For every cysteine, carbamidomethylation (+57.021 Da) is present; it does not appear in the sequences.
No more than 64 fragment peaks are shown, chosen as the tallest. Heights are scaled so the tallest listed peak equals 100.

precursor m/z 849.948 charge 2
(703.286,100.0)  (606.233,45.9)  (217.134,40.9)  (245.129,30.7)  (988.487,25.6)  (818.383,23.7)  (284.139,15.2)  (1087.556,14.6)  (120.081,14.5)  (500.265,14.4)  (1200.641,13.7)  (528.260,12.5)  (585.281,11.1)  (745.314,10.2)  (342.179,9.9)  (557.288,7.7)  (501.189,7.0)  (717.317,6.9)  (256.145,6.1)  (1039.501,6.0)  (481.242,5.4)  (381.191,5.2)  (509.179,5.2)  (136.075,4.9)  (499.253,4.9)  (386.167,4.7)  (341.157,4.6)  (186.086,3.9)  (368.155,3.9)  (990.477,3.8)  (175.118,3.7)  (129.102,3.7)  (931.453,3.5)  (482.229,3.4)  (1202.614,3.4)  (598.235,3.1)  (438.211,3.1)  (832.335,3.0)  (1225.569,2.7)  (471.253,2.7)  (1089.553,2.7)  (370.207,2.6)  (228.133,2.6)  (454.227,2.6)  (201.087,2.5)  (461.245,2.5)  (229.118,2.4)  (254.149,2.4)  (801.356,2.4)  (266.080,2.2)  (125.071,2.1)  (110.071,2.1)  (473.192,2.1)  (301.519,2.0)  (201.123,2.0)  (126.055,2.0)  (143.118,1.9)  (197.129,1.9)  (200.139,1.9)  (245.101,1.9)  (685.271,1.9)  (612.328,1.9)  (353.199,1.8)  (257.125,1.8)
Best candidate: EAANILVGIPMETGQR (99%)
Modified residues: none | Bonds covered: 8 of 15 | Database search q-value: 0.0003
Identified fragments: 175.118 y1+, 461.245 y4+, 818.383 y7+, 988.487 y9+, 1087.556 y10+, 1200.641 y11+, 201.087 b2+, 386.167 b4+, 499.253 b5+, 801.356 y7-NH3+, 368.155 b4-H2O+, 481.242 b5-H2O+, 482.229 b5-NH3+, 471.253 a5+, 257.125 int AAN, 370.207 int AANI

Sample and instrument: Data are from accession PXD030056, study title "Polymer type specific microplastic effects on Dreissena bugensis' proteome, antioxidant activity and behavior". Sample origin: Dreissena rostriformis bugensis. The sample: material: digestive gland. Proteolysis was carried out with trypsin. These spectra were measured on Q Exactive HF-X.